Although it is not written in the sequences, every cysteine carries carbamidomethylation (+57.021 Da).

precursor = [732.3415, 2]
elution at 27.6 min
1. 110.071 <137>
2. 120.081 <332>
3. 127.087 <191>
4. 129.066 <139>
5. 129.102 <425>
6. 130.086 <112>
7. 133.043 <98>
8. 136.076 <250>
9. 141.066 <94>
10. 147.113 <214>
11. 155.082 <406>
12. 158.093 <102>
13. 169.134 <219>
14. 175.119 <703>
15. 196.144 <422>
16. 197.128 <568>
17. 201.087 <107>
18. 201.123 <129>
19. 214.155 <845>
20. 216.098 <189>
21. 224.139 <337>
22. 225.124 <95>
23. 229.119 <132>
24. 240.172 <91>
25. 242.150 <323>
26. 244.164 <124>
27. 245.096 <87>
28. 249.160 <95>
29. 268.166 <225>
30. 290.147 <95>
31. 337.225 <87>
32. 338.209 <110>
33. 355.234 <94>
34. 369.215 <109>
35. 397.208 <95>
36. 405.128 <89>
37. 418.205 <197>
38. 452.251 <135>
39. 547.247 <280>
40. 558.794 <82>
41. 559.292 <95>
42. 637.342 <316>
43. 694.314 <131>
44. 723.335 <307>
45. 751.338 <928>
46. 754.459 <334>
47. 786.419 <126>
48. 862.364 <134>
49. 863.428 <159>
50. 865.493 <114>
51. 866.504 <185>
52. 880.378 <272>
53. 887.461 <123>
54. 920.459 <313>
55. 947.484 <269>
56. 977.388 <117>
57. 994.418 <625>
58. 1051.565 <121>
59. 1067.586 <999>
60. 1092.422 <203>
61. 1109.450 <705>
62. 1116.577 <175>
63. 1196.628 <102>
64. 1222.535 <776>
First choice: QLLDNEGFEQDR, probability 0.99
Elemental formula: C61H94N18O24 | Intensity explained: 51% | Cleavages seen: 10 of 11 | Protein match: TBC1 domain family member 9 (TBC1D9, Q6ZT07) | Residues: 255-266 | Observed mass: 1462.668 Da | Residues the ladder does not order: Q1-L2
Peak labels:
751.338 y6
214.155 a2
1222.535 y10
1109.450 y9
175.119 y1
994.418 y8
224.139 b2-H2O
120.081 Imm-F
242.150 b2
723.335 precursor-H2O²⁺
547.247 y4
880.378 y7
1092.422 y9-NH3
418.205 y3
452.251 b4-H2O
862.364 y7-H2O
229.119 int. LD
694.314 y5
201.123 int. LD-CO
977.388 y8-NH3
338.209 b3-NH3
158.093 y1-NH3
290.147 y2
225.124 b2-NH3
355.234 b3
337.225 b3-H2O

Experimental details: Source species: Homo sapiens. The sample: strain: U2OS; material: cells; genotype: TMEM55B wild type-GFP expression (adenovirus); extract: GFP pull-down, gel band, chymotrypsin digest. The measurements used Orbitrap Fusion Lumos as the mass spectrometer and HCD for fragmentation.